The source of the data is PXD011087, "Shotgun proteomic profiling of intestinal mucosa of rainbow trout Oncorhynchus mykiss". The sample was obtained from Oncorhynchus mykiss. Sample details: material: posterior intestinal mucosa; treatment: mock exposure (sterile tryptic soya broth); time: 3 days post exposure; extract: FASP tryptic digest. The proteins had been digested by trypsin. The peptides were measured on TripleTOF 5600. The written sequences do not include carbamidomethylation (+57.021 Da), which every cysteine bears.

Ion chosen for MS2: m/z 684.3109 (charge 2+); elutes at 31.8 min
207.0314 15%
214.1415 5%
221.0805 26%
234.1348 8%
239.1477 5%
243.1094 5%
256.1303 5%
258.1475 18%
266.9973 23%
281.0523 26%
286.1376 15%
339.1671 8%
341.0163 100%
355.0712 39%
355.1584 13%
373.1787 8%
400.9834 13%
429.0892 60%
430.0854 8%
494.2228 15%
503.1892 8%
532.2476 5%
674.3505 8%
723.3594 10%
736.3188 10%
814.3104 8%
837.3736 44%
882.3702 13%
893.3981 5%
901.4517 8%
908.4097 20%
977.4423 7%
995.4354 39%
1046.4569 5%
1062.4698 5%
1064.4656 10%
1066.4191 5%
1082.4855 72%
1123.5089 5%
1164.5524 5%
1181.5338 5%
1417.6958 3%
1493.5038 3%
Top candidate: DAVSSATNQMESK
Confidence: confident, 99%
Theoretical neutral mass: 1366.6035 Da; Precursor mass error: +2.8 ppm; Backbone bonds with an ion: 7 of 12; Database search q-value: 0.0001
Interpreted peaks: 494.2228 is y4 | 736.3188 is y6 | 837.3736 is y7 | 908.4097 is y8 | 995.4354 is y9 | 1082.4855 is y10 | 1181.5338 is y11 | 286.1376 is b3 | 977.4423 is y9-H2O | 1064.4656 is y10-H2O | 355.1584 is b4-H2O | 258.1475 is a3 | 503.1892 is int(NQME)